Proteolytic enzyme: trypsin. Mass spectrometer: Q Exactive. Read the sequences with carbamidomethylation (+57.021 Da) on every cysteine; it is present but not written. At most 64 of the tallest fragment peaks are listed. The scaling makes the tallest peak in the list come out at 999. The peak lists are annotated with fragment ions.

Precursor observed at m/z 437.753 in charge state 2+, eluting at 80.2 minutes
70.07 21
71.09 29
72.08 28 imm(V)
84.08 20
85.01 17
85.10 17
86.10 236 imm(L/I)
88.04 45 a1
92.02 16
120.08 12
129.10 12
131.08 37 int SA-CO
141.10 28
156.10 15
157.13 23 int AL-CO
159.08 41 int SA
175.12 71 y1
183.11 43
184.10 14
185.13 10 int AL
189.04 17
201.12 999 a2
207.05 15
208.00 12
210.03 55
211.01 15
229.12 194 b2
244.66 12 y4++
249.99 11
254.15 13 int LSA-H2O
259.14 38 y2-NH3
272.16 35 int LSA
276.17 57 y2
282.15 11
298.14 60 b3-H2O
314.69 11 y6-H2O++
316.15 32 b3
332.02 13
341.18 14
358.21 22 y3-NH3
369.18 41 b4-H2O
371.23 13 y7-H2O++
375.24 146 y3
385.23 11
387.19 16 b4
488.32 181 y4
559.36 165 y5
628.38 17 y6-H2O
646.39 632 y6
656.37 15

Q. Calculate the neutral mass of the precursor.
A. The calculation (m/z − 1.00728) × 2 returns 873.491 Da.

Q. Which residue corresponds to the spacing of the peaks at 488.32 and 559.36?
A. Spacing 71.04 -> alanine (A), residue mass 71.04.

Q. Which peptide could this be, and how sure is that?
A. DLSALVTR [99%]

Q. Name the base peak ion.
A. m/z 201.12: a2, the first 2 residues (DL), charge 1+, minus CO.